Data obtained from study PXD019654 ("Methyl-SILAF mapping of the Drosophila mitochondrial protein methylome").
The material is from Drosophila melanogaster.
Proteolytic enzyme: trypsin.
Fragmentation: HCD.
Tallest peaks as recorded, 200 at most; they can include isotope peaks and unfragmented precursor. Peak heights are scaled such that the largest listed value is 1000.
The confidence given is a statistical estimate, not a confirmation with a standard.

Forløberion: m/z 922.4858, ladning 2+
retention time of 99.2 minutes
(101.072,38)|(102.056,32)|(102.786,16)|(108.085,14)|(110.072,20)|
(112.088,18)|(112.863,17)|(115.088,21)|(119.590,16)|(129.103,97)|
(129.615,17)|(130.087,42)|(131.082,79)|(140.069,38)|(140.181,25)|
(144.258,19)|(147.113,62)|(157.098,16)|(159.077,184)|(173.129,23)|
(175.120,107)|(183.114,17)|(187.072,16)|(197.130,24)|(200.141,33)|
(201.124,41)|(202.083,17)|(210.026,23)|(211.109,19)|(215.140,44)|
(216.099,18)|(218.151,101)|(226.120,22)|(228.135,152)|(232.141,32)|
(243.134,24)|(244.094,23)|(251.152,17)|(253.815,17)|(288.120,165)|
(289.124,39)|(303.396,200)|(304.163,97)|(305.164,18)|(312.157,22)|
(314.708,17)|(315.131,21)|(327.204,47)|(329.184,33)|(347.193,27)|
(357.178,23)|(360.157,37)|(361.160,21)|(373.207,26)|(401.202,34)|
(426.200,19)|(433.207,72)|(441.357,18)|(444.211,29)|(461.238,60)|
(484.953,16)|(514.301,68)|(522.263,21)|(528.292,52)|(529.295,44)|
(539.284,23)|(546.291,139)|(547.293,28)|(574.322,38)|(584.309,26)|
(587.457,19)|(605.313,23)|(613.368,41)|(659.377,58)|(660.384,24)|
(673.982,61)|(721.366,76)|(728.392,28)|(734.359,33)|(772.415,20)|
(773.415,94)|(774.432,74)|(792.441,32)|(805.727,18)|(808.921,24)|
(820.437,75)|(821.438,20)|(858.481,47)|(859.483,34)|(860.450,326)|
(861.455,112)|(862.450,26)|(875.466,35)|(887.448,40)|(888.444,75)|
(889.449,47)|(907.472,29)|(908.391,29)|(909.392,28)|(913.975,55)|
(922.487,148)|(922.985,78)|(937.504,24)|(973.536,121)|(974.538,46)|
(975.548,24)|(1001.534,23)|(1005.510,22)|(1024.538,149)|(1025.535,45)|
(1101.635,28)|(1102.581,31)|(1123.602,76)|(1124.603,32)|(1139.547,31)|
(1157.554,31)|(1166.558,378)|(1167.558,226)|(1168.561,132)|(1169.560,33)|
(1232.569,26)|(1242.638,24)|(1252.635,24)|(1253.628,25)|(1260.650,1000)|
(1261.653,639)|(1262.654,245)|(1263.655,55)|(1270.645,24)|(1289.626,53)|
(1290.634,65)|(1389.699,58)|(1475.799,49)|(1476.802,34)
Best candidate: LNVQEHVSYSLLNEAK - high
Molecular formula: C81H130N22O27
Theoretical neutral mass: 1842.9476 Da
Bond coverage: 14 of 15
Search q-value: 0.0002
Termini: one end was not made by the enzyme
What each peak is: 1260.650 y11, 1261.653 y11 iso1, 1262.654 y11 iso2, 228.135 b2, 1024.538 y9, 922.487 precursor^2, 218.151 y2, 129.103 y1-H2O, 922.985 precursor^2 iso1, 721.366 b6, 1123.602 y10, 820.437 b7, 774.432 y7, 147.113 y1, 461.238 y4, 1389.699 y12, 1263.655 y11 iso3, 913.975 precursor-NH3^2, 327.204 b3, 1025.535 y9 iso1, 130.087 y1-NH3, 201.124 y2-NH3, 101.072 immonium Q, 574.322 y5, 329.184 y3-H2O, 200.141 a2, 1124.603 y10 iso1, 792.441 a7, 102.056 immonium E, 1157.554 b10, 1139.547 b10-H2O, 907.472 b8, 444.211 y4-NH3, 347.193 y3, 584.309 b5, 1253.628 b11-NH3, 808.921 y14^2, 937.504 y8, 1270.645 b11, 1252.635 b11-H2O, 1242.638 y11-H2O, 244.094 NE internal, 357.178 VQE internal, 315.131 NEA internal, 821.438 b7 iso1, 110.072 immonium H, 211.109 b2-NH3, 216.099 NE-CO internal